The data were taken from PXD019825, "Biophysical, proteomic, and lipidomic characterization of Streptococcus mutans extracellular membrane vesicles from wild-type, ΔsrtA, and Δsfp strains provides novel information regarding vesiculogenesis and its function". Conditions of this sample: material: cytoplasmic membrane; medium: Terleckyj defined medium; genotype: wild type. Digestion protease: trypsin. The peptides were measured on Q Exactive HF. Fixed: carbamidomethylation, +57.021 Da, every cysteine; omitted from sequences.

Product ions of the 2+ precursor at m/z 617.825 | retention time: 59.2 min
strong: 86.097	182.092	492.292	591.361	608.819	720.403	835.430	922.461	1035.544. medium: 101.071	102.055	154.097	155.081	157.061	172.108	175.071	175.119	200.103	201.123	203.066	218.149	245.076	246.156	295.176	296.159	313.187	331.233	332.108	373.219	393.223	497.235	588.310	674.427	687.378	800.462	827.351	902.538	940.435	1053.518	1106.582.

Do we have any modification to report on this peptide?
Negative.

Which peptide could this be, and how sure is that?
QALSDEVVFAR
Probability: 0.99

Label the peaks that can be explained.
86.097 immonium L/I, 101.071 a1, 102.055 immonium E, 172.108 a2, 175.071 int(SD-CO), 175.119 y1, 182.092 b2-H2O, 200.103 b2, 201.123 int(LS), 203.066 int(SD), 245.076 int(DE), 246.156 y2, 295.176 b3-H2O, 296.159 b3-NH3, 313.187 b3, 332.108 int(SDE), 393.223 y3, 492.292 y4, 497.235 b5-H2O, 591.361 y5, 608.819 precursor-H2O++, 720.403 y6, 835.430 y7, 922.461 y8, 1035.544 y9, 1106.582 y10
Likely co-fragmented peptide: EVDRDPDLLIVSQPTR (3+), giving 373.219 y3, 588.310 y5, 687.378 y6, 800.462 y7, 827.351 b7, 940.435 b8, 1053.518 b9